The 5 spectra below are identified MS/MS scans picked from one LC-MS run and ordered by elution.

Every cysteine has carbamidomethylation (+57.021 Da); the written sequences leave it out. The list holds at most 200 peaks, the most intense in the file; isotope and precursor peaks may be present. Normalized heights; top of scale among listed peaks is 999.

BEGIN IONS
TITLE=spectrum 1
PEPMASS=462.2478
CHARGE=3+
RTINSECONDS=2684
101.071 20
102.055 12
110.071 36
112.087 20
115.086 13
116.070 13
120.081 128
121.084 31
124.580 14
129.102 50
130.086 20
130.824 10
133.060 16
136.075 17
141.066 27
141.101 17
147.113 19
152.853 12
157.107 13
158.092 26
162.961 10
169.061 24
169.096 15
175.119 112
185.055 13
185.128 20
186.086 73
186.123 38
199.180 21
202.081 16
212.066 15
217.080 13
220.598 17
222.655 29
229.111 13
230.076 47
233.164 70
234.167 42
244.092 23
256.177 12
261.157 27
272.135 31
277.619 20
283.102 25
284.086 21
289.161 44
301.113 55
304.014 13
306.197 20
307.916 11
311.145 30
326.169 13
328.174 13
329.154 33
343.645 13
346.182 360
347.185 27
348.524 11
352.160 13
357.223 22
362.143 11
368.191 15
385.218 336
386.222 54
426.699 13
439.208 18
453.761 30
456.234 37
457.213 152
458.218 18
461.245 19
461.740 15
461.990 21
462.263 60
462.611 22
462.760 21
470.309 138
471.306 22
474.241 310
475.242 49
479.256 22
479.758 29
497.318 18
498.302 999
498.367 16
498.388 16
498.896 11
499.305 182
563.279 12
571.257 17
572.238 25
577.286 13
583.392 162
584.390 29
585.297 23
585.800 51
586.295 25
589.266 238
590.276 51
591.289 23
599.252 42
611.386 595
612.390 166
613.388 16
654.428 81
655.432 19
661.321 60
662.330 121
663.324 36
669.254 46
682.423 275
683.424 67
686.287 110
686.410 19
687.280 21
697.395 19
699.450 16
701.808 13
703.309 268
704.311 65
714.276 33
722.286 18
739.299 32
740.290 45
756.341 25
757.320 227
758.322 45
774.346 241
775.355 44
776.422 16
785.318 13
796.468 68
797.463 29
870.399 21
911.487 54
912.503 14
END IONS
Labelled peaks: y1 +R 175.119, y2 +N 289.161, y3 +G 346.182, y4 +Q 474.241, y5 +D 589.266, y6 +N 703.309, y6++ 352.160, y7 +A 774.346, b4 498.302, b5 +I 611.386, b5++ 306.197, b6 +A 682.423, b7 +N 796.468, b8 +D 911.487, y1-H2O 157.107, y1-NH3 158.092, y2-NH3 272.135, y3-H2O 328.174, y3-NH3 329.154, y4-NH3 457.213, y4-NH3++ 229.111, y5-H2O 571.257, y5-NH3 572.238, y6-NH3 686.287, y6-NH3++ 343.645, y7-H2O 756.341, y7-NH3 757.320, y8-NH3 870.399, parent-H2O+++ 456.234, internal IA 185.128, internal AN 186.086, internal ND-CO 202.081, internal ND 230.076, internal DQ 244.092, internal AND 301.113, imm(Q) 101.071, imm(R-NH3) 112.087, y3 isotope 347.185, y4-NH3 isotope 458.218, y4 isotope 475.242, b5 isotope 612.390, b5 2nd isotope 613.388, b6 isotope 683.424, y6 isotope 704.311, y7-NH3 isotope 758.322, y7 isotope 775.355
Putative peptide: [+42.0106]-KVDIIANDQGNR, 0.90
Chemical formula: C57H97N19O21
Bond coverage: 8 of 11
Neutral mass: 1383.722 Da

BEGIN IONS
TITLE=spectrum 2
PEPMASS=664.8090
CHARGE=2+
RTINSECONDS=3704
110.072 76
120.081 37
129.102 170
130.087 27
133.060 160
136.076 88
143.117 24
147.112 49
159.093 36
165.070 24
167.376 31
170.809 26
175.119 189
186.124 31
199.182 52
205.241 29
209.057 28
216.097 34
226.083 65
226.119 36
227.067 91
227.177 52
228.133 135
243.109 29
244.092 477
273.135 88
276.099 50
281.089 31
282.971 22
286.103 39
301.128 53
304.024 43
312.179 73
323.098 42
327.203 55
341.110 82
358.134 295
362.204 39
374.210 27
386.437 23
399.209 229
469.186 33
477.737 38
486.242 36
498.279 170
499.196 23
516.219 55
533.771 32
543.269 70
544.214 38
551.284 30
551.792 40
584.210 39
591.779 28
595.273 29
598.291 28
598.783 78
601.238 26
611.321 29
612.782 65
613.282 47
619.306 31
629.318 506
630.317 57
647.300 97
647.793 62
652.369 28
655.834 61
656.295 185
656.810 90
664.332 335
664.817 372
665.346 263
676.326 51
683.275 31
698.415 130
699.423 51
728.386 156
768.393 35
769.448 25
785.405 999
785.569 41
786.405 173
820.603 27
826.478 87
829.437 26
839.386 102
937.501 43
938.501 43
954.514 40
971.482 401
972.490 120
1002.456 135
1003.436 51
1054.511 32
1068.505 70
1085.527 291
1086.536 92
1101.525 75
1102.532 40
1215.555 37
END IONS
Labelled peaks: y1 +R 175.119, y2 +H 312.179, y3 +S 399.209, y4 +V 498.279, y5 +M 629.318, y6 +V 728.386, y7 +G 785.405, y8 +W 971.482, y8++ 486.242, y9 +N 1085.527, y9++ 543.269, b2 +EN 244.092, b3 +N 358.134, b4 +W 544.214, b5 +G 601.238, y7-NH3 768.393, y8-NH3++ 477.737, y9-NH3 1068.505, y10-NH3++ 591.779, b2-H2O 226.083, b2-NH3 227.067, b3-NH3 341.110, b5-NH3 584.210, b6-NH3 683.275, a2 216.097, a4 516.219, parent-NH3++ 656.295, internal NW-CO 273.135, internal NW 301.128, imm(H) 110.072, imm(W) 159.093, y5 isotope 630.317, y7 isotope 786.405, y8 isotope 972.490, y9 isotope 1086.536
Putative peptide: ENNWGVMVSHR, 0.90
Chemical formula: C56H85N19O17S
Bond coverage: 9 of 10
Neutral mass: 1327.603 Da

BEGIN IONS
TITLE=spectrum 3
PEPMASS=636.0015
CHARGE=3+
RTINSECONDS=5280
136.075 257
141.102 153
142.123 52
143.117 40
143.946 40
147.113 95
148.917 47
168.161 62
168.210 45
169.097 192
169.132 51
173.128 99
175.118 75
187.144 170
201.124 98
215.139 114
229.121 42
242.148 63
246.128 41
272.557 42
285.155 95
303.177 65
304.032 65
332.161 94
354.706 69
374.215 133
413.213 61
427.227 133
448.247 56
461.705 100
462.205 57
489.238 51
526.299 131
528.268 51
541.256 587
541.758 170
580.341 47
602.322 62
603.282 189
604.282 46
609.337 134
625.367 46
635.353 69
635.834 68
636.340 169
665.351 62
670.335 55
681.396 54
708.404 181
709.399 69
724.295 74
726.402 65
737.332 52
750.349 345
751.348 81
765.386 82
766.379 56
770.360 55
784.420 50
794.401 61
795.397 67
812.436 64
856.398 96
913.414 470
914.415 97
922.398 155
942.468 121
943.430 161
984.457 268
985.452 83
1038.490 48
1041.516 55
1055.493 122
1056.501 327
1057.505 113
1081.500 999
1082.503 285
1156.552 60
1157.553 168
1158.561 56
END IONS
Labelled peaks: y1 +R 175.118, y2 +Q 303.177, y3 +A 374.215, y4 +D 489.238, y5 +N 603.282, y6 +F 750.349, y7 +Y 913.414, y8 +A 984.457, y9 +P 1081.500, y9++ 541.256, b4 413.213, b6 +VI 625.367, b7 +T 726.402, b7-H2O 708.404, internal PA-CO 141.102, internal PA 169.097, internal TV-CO 173.128, internal IT-CO 187.144, internal TV 201.124, internal IT 215.139, internal NAV 285.155, internal PAY 332.161, imm(Y) 136.075, y9++ isotope 541.758, y5 isotope 604.282, y6 isotope 751.348, y7 isotope 914.415, y8 isotope 985.452, y9 isotope 1082.503
Putative peptide: INNAVITVPAYFNDAQR, 0.99
Chemical formula: C85H132N24O26
Bond coverage: 12 of 16
Neutral mass: 1904.983 Da

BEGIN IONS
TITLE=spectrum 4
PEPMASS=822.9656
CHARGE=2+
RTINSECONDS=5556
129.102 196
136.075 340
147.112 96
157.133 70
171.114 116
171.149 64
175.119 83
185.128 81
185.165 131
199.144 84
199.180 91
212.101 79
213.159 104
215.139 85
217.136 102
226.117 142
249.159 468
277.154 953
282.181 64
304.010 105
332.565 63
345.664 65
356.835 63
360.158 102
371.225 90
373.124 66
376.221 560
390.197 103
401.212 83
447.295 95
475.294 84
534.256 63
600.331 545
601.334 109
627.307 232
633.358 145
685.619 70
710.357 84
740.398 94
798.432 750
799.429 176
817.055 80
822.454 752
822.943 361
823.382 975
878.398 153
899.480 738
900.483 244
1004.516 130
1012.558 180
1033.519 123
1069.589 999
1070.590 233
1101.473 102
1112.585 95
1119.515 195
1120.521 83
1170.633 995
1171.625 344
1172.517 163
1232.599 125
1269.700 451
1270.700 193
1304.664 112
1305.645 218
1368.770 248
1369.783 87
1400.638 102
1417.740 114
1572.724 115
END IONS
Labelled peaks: y1 +K 147.112, y4 +GEG 390.197, y6 +PL 600.331, y8 +PT 798.432, y9 +T 899.480, y10 +I 1012.558, y11 +G 1069.589, y12 +T 1170.633, y13 +V 1269.700, y14 +V 1368.770, b2 +YI 277.154, b3 +V 376.221, b4 +V 475.294, b6 +TG 633.358, y1-H2O 129.102, a2 249.159, a4 447.295, internal GI 171.114, internal VV-CO 171.149, internal IV-CO 185.165, internal VV 199.144, internal IV 213.159, internal IT 215.139, internal VTGI 371.225, imm(Y) 136.075, y6 isotope 601.334, y8 isotope 799.429, y9 isotope 900.483, y11 isotope 1070.590, y13 isotope 1270.700, y14 isotope 1369.783
Putative peptide: YIVVTGITPTPLGEGK, 0.99
Chemical formula: C76H125N17O23
Bond coverage: 10 of 15
Neutral mass: 1643.917 Da

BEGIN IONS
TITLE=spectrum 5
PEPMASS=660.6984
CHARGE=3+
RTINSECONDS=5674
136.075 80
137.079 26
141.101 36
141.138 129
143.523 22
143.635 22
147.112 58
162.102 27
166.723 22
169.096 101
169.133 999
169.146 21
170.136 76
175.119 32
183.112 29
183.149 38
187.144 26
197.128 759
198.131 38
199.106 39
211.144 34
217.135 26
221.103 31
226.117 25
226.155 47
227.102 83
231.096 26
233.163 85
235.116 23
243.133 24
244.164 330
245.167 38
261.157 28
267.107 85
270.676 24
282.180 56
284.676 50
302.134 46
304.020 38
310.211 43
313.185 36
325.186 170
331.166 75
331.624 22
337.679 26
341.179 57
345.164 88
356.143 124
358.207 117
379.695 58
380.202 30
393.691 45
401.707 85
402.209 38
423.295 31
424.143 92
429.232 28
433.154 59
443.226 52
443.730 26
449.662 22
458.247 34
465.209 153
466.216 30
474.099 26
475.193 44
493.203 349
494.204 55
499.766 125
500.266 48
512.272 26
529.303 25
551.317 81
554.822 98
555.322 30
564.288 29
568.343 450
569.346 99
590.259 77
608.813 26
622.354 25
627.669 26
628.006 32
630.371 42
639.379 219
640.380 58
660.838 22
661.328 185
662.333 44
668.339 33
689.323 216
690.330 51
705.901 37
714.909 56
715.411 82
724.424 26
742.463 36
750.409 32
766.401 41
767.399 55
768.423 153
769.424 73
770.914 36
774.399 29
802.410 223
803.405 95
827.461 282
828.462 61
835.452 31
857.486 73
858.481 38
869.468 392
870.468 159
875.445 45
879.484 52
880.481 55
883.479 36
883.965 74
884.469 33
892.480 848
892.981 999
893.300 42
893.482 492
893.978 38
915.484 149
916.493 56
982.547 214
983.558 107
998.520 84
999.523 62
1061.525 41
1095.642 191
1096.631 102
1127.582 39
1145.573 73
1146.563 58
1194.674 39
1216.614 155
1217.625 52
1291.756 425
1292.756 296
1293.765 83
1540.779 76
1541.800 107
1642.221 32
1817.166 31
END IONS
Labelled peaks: y1 +K 147.112, y2 +P 244.164, y3 +N 358.207, y5 +PL 568.343, y5++ 284.676, y6 +A 639.379, y7 +E 768.423, y8 +T 869.468, y9 +L 982.547, y10 +L 1095.642, y12 +PV 1291.756, y13++ +H 714.909, y16++ +PEE 892.480, y17+++ +P 627.669, b2 +VP 197.128, b6 689.323, b6++ 345.164, b7++ +P 393.691, b8++ +V 443.226, b9 +L 998.520, b9++ 499.766, y2-H2O 226.155, y3-NH3 341.179, y5-NH3 551.317, y6-NH3 622.354, y7-H2O 750.409, y13-H2O++ 705.901, y14-NH3++ 770.914, y16-H2O++ 883.479, y16-NH3++ 883.965, a2 169.133, a6 661.328, internal AP-CO 141.101, internal AP 169.096, internal PL-CO 183.149, internal PE-CO 199.106, internal PL 211.144, internal PE 227.102, internal TE 231.096, internal HP 235.116, internal EH 267.107, internal APL 282.180, internal TEA 302.134, internal PVL 310.211, internal PLN 325.186, internal PEE 356.143, internal PVLL 423.295, internal PEEH 493.203, internal PPEEH 590.259, a2 isotope 170.136, b2 isotope 198.131, y2 isotope 245.167, b8++ isotope 443.730, internal PEEH isotope 494.204, b9++ isotope 500.266, y5 isotope 569.346, y17+++ isotope 628.006, y6 isotope 640.380, a6 isotope 662.333, b6 isotope 690.330, y13++ isotope 715.411, y7 isotope 769.424, y8 isotope 870.468, y16-NH3++ isotope 884.469, y16++ isotope 892.981, y16++ 2nd isotope 893.482, y16++ 3rd isotope 893.978, y9 isotope 983.558, b9 isotope 999.523, y12 isotope 1292.756, y12 2nd isotope 1293.765
Putative peptide: VPPEEHPVLLTEAPLNPK, 0.99
Chemical formula: C91H146N22O27
Bond coverage: 14 of 17
Neutral mass: 1979.073 Da

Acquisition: Digestion: trypsin. Fragmentation by HCD; spectra measured on Q Exactive HF.